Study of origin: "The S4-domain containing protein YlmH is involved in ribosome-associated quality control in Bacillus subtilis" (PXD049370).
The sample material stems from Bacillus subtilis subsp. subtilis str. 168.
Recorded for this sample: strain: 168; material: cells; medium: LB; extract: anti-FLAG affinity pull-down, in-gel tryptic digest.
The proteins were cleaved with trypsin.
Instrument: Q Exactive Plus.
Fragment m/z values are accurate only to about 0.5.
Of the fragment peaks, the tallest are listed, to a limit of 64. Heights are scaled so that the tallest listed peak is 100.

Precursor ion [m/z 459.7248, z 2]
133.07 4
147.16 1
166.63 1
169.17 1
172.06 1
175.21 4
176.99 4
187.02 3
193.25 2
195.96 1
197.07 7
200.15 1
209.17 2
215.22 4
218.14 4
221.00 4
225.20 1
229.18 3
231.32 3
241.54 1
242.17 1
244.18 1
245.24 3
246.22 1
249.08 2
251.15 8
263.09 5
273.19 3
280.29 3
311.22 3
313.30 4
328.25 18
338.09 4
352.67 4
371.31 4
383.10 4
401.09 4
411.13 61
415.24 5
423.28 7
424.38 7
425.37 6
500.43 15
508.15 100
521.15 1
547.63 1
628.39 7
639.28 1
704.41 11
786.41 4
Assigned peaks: 133.07: y1, 280.29: y2, 411.13: y3, 508.15: y4, 704.41: y6, 215.22: b2, 786.41: b7, 263.09: y2-NH3, 197.07: b2-H2O, 187.02: a2
Call: TLPVPMM[Oxidation]N (leaning); TLPVPM[Oxidation]MN (doubtful)
The doubt is over which residue is modified.
Species: Bacillus subtilis